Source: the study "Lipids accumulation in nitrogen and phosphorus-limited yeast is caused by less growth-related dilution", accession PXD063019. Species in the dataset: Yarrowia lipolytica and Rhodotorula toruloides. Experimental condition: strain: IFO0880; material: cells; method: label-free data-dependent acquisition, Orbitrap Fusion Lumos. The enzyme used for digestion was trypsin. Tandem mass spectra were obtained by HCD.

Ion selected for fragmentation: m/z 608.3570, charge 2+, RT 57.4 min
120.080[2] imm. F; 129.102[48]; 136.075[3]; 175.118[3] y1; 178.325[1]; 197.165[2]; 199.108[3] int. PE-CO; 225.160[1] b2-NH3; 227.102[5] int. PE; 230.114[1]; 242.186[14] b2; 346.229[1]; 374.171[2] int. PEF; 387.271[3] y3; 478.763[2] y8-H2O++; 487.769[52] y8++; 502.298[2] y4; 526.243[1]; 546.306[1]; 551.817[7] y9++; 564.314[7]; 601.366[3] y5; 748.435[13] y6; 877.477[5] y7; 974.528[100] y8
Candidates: {"LKPEFVDVIR": "secure, 99%"}
Mods: none
Matched intensity: 77%
Observed mass: 1214.699 Da
Stretches of unproven order: V8-I9